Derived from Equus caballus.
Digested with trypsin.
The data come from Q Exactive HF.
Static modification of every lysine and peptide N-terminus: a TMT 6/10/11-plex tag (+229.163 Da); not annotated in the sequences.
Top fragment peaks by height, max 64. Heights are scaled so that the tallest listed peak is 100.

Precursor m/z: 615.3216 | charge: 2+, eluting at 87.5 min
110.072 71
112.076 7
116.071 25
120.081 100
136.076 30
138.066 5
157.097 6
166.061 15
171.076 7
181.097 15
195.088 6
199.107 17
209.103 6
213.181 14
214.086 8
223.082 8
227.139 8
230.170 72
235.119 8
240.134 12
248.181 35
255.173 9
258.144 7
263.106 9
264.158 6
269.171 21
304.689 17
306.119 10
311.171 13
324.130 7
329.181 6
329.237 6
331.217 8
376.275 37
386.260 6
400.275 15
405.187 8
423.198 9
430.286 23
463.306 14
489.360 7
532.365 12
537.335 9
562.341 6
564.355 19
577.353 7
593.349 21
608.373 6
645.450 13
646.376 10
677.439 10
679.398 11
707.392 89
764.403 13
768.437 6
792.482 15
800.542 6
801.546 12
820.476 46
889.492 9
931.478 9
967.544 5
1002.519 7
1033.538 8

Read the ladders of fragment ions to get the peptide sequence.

With a charge of 2+, the precursor at m/z 615.3216 amounts to 1228.629 Da as a neutral molecule.

b series, reading in from the N-terminus, initial value a proton (1.007):
b1 331.217: +330.210 = T with the terminal +229.16
b2 430.286: +99.069 = V
b3 593.349: +163.063 = Y
b4 707.392: +114.043 = N
b5 820.476: +113.084 = L/I
b6 967.544: +147.068 = F
MH+ minus water minus the last b ion: 244.08 = tentatively D + E, or M(+15.99) + P, order unknown

Partial sequence: TVYNLF[gap 244.08]. L = Leu or Ile.

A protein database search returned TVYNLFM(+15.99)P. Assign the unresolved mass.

- M(+15.99)P: calculated 244.088, observed 244.08
Its calculated mass is 1228.636 Da, and the precursor gives 1228.629.

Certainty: 99%
Peak annotations: 116.071 [y1] | 120.081 [imm F] | 136.076 [imm Y] | 199.107 [y2-CH4SO] | 230.170 [tag ion] | 263.106 [y2] | 331.217 [b1] | 430.286 [b2] | 593.349 [b3] | 679.398 [a4] | 707.392 [b4] | 792.482 [a5] | 820.476 [b5] | 967.544 [b6]